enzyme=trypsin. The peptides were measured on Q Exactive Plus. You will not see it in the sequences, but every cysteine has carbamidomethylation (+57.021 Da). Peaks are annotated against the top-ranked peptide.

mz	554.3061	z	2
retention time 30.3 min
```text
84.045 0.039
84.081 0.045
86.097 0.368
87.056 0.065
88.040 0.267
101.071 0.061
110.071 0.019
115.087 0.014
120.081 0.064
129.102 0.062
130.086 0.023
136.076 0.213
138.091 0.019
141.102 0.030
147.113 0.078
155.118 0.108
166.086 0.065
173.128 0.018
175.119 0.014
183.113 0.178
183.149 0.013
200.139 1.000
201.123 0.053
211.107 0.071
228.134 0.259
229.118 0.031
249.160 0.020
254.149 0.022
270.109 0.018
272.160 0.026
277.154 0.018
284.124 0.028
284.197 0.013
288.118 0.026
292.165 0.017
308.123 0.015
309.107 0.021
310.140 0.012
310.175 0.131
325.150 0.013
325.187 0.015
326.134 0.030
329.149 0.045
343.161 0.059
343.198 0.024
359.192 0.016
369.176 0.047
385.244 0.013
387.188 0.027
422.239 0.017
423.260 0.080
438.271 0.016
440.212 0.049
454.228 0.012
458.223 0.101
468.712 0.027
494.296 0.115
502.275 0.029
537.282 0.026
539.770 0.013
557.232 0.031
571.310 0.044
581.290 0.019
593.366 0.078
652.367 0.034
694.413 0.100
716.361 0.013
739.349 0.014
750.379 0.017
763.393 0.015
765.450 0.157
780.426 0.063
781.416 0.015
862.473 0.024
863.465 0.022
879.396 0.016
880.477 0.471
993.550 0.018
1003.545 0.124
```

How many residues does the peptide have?
A total of 10 residues.

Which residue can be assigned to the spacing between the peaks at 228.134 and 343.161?
Observed difference: 115.027. Matching residue: aspartate (D). Residue mass: 115.027.

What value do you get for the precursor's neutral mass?
The calculation (m/z − 1.00728) × 2 returns 1106.598 Da.

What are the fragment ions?
* 147.11 = y1 +K
* 310.18 = y2 +Y
* 423.26 = y3 +L
* 494.30 = y4 +A
* 593.37 = y5 +V
* 694.41 = y6 +T
* 765.45 = y7 +A
* 880.48 = y8 +D
* 228.13 = b2 +NL
* 343.16 = b3 +D
* 129.10 = y1-H2O
* 130.09 = y1-NH3
* 292.17 = y2-H2O
* 862.47 = y8-H2O
* 211.11 = b2-NH3
* 325.15 = b3-H2O
* 326.13 = b3-NH3
* 780.43 = b8-H2O
* 87.06 = a1
* 200.14 = a2
* 173.13 = int(TV-CO)
* 183.11 = int(TV-H2O)
* 201.12 = int(TV)
* 229.12 = int(LD)
* 249.16 = int(LY-CO)
* 254.15 = int(ATV-H2O)
* 270.11 = int(DAT-H2O)
* 272.16 = int(ATV)
* 277.15 = int(LY)
* 284.20 = int(VAL)
* 288.12 = int(DAT)
* 343.20 = int(ATVA)
* 385.24 = int(TVAL)
* 387.19 = int(DATV)
* 84.08 = K-NH3 immonium
* 86.10 = L/I immonium
* 88.04 = D immonium
* 136.08 = Y immonium

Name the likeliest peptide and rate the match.
NLDATVALYK 99%